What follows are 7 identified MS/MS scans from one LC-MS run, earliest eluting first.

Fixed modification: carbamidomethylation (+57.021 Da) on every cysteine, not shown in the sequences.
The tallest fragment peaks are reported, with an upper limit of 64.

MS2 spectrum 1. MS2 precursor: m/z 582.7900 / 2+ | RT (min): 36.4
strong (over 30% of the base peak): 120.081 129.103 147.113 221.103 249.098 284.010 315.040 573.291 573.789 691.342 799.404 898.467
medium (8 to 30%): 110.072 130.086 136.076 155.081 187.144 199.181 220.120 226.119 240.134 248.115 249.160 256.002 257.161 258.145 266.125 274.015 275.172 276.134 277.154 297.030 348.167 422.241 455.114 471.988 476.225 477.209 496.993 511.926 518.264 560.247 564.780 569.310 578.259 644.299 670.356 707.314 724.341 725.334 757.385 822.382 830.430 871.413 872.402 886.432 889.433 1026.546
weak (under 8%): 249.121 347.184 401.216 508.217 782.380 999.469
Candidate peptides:
1. QHVETFFQK with an M+1 precursor (0.90)
Annotation: {"110.07": "imm H", "120.08": "imm F", "129.10": "y1-H2O", "130.09": "y1-NH3", "147.11": "y1", "248.12": "b2-H2O", "249.10": "b2-NH3", "249.12": "int TF", "257.16": "y2-H2O", "258.15": "y2-NH3", "266.13": "b2", "275.17": "y2", "276.13": "int FQ", "347.18": "b3-H2O", "348.17": "b3-NH3", "422.24": "y3", "476.23": "b4-H2O", "477.21": "b4-NH3", "518.26": "y8++", "569.31": "y4", "573.29": "precursor-H2O++", "573.79": "precursor-NH3++", "578.26": "b5-NH3", "670.36": "y5", "724.34": "b6-H2O", "725.33": "b6-NH3", "782.38": "y6-NH3", "799.40": "y6", "871.41": "b7-H2O", "872.40": "b7-NH3", "889.43": "b7", "898.47": "y7", "999.47": "b8-H2O"}

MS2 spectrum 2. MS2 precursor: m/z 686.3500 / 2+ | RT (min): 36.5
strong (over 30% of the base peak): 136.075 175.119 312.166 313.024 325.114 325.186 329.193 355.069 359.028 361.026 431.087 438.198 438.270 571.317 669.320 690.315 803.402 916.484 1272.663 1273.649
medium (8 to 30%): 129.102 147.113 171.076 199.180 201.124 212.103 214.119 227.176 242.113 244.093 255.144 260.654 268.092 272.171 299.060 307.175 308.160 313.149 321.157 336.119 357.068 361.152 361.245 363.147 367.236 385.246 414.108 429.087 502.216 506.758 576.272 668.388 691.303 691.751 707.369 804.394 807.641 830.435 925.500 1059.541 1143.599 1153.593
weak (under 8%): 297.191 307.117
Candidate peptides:
1. (ac)-GEGGILINSQGER (0.99)
Annotation: {"175.12": "y1", "244.09": "int EGG", "268.09": "b3-H2O", "325.11": "b4-H2O", "438.20": "b5-H2O", "576.27": "y5", "690.32": "y6", "803.40": "y7", "916.48": "y8", "1143.60": "y11", "1272.66": "y12"}

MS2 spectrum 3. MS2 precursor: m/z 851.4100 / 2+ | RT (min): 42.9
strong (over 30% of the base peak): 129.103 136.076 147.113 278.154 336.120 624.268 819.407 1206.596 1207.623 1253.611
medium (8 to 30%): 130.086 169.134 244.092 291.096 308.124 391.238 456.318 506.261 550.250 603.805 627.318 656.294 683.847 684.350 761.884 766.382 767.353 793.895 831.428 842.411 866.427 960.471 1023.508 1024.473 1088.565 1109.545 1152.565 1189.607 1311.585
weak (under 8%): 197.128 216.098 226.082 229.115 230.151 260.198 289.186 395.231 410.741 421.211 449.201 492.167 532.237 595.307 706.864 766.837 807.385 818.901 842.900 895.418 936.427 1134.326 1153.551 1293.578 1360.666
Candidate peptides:
1. DGYITKEEM(ox)LDIMK (0.99)
Annotation: {"129.10": "y1-H2O", "130.09": "y1-NH3", "136.08": "imm Y", "147.11": "y1", "230.15": "int TK", "278.15": "y2", "308.12": "a3", "336.12": "b3", "391.24": "y3", "421.21": "a4", "449.20": "b4", "506.26": "y4", "532.24": "b5-H2O", "550.25": "b5", "595.31": "y10-CH4SO++", "627.32": "y10++", "656.29": "b11++", "683.85": "y11++", "684.35": "y11++ isotope", "766.38": "y6", "793.90": "y13++", "807.39": "b7", "819.41": "precursor-CH4SO++", "831.43": "y7-CH4SO", "842.41": "precursor-H2O++", "842.90": "precursor-NH3++", "895.42": "y7", "936.43": "b8", "960.47": "y8-CH4SO", "1024.47": "y8", "1088.57": "y9-CH4SO", "1152.57": "y9", "1189.61": "y10-CH4SO", "1253.61": "y10", "1293.58": "b11-H2O", "1311.59": "b11", "1360.67": "b12-CH4SO"}

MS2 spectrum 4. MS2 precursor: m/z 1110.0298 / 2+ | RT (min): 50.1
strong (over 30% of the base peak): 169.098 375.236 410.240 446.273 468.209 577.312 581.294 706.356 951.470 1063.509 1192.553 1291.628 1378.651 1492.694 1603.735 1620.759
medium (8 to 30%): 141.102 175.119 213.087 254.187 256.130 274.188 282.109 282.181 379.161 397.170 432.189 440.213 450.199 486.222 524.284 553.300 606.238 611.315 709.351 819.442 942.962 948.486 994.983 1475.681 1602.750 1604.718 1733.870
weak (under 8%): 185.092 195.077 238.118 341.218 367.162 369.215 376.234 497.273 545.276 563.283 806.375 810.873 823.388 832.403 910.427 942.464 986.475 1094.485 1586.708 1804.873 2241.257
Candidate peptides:
1. (ac)-TSSPAIQNSVEDELEMATVR (0.99)
Annotation: {"141.10": "int PA-CO", "169.10": "int PA", "175.12": "y1", "185.09": "int SP", "213.09": "b2-H2O", "238.12": "int SPA-H2O", "256.13": "int SPA", "274.19": "y2", "282.18": "int PAI", "369.22": "int SPAI", "375.24": "y3", "397.17": "b4-H2O", "410.24": "int PAIQ", "446.27": "y4", "468.21": "b5-H2O", "486.22": "b5", "524.28": "int PAIQN", "577.31": "y5", "581.29": "b6-H2O", "611.32": "int PAIQNS", "706.36": "y6", "709.35": "b7-H2O", "810.87": "y14++", "819.44": "y7", "823.39": "b8-H2O", "910.43": "b9-H2O", "942.46": "y17-H2O++", "942.96": "y17-NH3++", "948.49": "y8", "951.47": "y17++", "986.48": "y18-NH3++", "994.98": "y18++", "1063.51": "y9", "1192.55": "y10", "1291.63": "y11", "1378.65": "y12", "1475.68": "y13-NH3", "1492.69": "y13", "1602.75": "y14-H2O", "1603.74": "y14-NH3", "1620.76": "y14", "1804.87": "y16"}

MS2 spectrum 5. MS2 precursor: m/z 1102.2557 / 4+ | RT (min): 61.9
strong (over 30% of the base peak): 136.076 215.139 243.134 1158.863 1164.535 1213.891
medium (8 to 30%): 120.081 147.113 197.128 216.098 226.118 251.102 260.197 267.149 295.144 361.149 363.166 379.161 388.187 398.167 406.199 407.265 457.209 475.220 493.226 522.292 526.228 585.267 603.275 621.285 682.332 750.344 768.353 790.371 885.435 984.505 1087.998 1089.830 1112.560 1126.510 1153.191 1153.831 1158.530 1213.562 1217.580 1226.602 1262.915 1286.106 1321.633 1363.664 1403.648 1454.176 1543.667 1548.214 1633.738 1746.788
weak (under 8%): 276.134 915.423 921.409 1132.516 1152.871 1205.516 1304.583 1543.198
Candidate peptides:
1. EIYSQFFPQGDSTTYAHFLFNAFDTDHNGAVSFEDFIK (0.99)
Annotation: {"120.08": "imm F", "136.08": "imm Y", "147.11": "y1", "215.14": "a2", "216.10": "int SQ", "226.12": "int PQ", "243.13": "b2", "251.10": "int YS", "260.20": "y2", "267.15": "int FF-CO", "276.13": "int QF", "295.14": "int FF", "361.15": "int YSQ-H2O", "363.17": "int SQF", "379.16": "int YSQ", "388.19": "b3-H2O", "398.17": "int PQGD", "406.20": "b3", "407.27": "y3", "475.22": "b4-H2O", "493.23": "b4", "522.29": "y4", "526.23": "int YSQF", "603.28": "b5-H2O", "621.29": "b5", "682.33": "y12++", "750.34": "b6-H2O", "768.35": "b6", "790.37": "y14++", "885.44": "y7", "915.42": "b7", "921.41": "y16++", "984.51": "y8", "1112.56": "y10", "1164.54": "y31+++", "1213.56": "y32+++", "1213.89": "y32+++ isotope", "1217.58": "y21++", "1226.60": "y11", "1286.11": "y22++", "1321.63": "y23++", "1363.66": "y12", "1633.74": "y29++", "1746.79": "b15-H2O"}

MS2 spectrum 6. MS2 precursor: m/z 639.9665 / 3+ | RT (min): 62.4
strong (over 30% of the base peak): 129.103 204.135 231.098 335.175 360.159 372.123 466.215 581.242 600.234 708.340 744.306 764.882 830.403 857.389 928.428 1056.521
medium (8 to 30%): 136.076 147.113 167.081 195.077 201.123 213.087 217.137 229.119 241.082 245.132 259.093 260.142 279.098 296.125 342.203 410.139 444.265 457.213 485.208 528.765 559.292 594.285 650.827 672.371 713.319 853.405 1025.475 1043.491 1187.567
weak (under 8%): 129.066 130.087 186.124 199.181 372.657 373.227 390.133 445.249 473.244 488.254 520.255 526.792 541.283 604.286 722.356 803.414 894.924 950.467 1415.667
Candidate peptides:
1. EEMLDIMKAIYDMMGK (0.99)
Annotation: {"129.10": "y1-H2O", "130.09": "y1-NH3", "136.08": "imm Y", "147.11": "y1", "186.12": "y2-H2O", "201.12": "int LD-CO", "204.14": "y2", "217.14": "int ML-CO", "229.12": "int LD", "231.10": "a2", "241.08": "b2-H2O", "245.13": "int ML", "259.09": "b2", "260.14": "int MK", "279.10": "int YD", "335.18": "y3", "342.20": "int LDI", "360.16": "int MLD", "372.12": "b3-H2O", "372.66": "y6++", "373.23": "int IMK", "390.13": "b3", "410.14": "int YDM", "444.27": "int IMKA", "466.22": "y4", "473.24": "int MLDI", "485.21": "b4-H2O", "488.25": "int DIMK", "520.26": "y9-NH3++", "528.77": "y9++", "581.24": "y5", "594.29": "y10++", "600.23": "b5-H2O", "650.83": "y11++", "708.34": "y12++", "713.32": "b6-H2O", "744.31": "y6", "764.88": "y13++", "830.40": "y14++", "857.39": "y7", "894.92": "y15++", "928.43": "y8", "1043.49": "b9-H2O", "1056.52": "y9", "1187.57": "y10", "1415.67": "y12"}

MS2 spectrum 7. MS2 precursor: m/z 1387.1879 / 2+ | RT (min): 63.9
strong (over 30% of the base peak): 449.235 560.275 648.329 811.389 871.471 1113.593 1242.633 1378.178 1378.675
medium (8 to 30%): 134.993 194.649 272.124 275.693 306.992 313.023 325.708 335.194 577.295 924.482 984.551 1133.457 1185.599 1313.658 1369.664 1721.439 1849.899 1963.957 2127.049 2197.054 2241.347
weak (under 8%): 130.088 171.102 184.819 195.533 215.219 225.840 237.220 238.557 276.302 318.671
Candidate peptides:
1. RVESISAQLEEASSTGGFLYAQNSTK (0.90)
Annotation: {"130.09": "y1-NH3", "335.19": "y3", "449.24": "y4", "560.28": "y5-NH3", "577.30": "y5", "648.33": "y6", "811.39": "y7", "871.47": "b8", "924.48": "y8", "984.55": "b9", "1113.59": "b10", "1185.60": "y11", "1242.63": "b11", "1313.66": "b12", "1378.18": "precursor-H2O++", "1378.68": "precursor-NH3++", "1849.90": "b18", "2197.05": "b21"}

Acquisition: Sample from Homo sapiens. Cleaved with trypsin. Precursor fragmentation: HCD.